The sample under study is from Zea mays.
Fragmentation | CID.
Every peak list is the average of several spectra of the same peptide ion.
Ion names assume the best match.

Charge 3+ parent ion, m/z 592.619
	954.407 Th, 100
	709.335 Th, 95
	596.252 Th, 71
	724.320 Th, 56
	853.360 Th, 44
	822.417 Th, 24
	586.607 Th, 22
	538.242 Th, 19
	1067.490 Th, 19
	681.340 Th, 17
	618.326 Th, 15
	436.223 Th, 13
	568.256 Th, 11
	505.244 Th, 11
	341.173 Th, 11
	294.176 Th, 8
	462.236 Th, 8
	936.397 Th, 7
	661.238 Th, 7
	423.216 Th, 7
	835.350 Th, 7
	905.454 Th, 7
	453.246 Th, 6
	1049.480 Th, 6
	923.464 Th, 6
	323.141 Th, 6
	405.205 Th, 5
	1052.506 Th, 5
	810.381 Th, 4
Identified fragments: 294.176 is y2; 323.141 is b4; 405.205 is y3-H2O; 423.216 is y3; 436.223 is b5; 462.236 is b9++; 538.242 is y4; 568.256 is a6; 586.607 is prec-H2O+++; 596.252 is b6; 681.340 is a7; 709.335 is b7; 724.320 is y5; 822.417 is b8; 835.350 is y6-H2O; 853.360 is y6; 905.454 is b9-H2O; 923.464 is b9; 936.397 is y7-H2O; 954.407 is y7; 1049.480 is y8-H2O; 1052.506 is b10; 1067.490 is y8
Proposed peptide: GAHGLC[+57.0215]ILTEWDEFK
Match probability: 0.99
Not ruled out: none
Molecular formula: C80H118N20O24S; Calculated monoisotopic mass: 1774.8349 Da; Share of listed intensity explained: 91%; Bonds covered: 10 of 14